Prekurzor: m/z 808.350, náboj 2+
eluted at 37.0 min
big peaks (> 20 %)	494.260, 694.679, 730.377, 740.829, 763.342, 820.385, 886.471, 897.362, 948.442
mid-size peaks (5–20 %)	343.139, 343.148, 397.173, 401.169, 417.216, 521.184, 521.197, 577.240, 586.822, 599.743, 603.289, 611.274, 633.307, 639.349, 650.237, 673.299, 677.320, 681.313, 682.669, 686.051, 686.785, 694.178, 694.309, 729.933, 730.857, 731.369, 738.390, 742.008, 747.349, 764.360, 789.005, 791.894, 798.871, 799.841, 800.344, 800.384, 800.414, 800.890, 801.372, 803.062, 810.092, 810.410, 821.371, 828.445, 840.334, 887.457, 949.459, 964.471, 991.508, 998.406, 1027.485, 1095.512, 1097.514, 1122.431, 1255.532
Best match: C(+57.02)SIC(+57.02)FQPNDPYSK (0.90)
Elemental formula: C69H102N18O23S2 | Explained intensity: 24% | Species: Candidatus Lokiarchaeum
Ion assignments:
m/z 820.385: y7
m/z 494.260: y4
m/z 948.442: y8
m/z 521.184: b4
m/z 343.139: b3-H2O
m/z 1095.512: y9
m/z 1122.431: b9
m/z 1255.532: y10
m/z 650.237: b5-H2O
m/z 799.841: prec-NH3(2+)

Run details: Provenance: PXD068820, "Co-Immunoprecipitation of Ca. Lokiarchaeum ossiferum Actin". The sample originates from Candidatus Lokiarchaeum ossiferum. Mild formaldehyde crosslinking, detergent lysis, anti-Lokiactin or IgG magnetic-bead IP; on-bead LysC/trypsin digestion, C18 StageTips; nanoLC (Aurora C18, 60 min gradient) on timsTOF HT in DDA-PASEF mode; FragPipe label-free quantification. Conditions of this sample: material: formaldehyde-crosslinked cell lysate; treatment: IgG beads (control); extract: immunoprecipitation, on-bead digest. Digestion was done with trypsin. Run on timsTOF HT.